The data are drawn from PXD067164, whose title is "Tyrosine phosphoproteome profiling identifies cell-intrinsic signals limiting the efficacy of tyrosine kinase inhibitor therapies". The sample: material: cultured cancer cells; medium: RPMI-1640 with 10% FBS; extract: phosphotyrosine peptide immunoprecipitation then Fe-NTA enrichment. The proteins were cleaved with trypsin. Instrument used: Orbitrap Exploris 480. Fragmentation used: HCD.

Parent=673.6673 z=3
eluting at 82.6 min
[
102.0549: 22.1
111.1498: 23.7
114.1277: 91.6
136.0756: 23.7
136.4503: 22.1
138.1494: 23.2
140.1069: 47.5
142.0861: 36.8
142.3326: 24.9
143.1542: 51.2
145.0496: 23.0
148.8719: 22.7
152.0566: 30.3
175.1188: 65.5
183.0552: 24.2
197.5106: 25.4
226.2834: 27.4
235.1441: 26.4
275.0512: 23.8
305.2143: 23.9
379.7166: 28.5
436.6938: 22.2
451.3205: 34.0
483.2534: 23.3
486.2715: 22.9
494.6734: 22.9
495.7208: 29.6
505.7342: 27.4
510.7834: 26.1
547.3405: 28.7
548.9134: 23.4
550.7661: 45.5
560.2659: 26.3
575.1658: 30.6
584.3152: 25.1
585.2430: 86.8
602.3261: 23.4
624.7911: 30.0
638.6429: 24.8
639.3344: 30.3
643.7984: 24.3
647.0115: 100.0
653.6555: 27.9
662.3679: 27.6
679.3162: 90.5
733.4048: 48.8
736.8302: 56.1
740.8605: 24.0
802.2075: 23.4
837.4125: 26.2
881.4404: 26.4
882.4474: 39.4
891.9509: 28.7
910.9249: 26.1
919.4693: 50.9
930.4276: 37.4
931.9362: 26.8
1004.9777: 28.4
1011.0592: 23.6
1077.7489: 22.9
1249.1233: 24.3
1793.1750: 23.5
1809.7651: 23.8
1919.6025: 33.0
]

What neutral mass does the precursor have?
Applying (m/z − 1.00728) × 3 yields 2017.980 Da.

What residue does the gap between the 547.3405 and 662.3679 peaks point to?
The spacing comes out at 115.0274. That corresponds to aspartate (D), residue mass 115.0269.

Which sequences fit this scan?
#1 (tmtpro)-LEDAADVY(ph)RGLQER 99%

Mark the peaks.
679.3162: y11²⁺
175.1188: y1
736.8302: y12²⁺
919.4693: b6
733.4048: b4
550.7661: y8²⁺
547.3405: b2
379.7166: y6²⁺
662.3679: b3
584.3152: y5-H2O
643.7984: y10²⁺
305.2143: cleaved tag
136.0756: immonium Y
602.3261: y5
102.0549: immonium E

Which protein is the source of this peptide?
N-alpha-acetyltransferase 15, NatA auxiliary subunit (NAA15, Q9BXJ9), residues 240 to 253.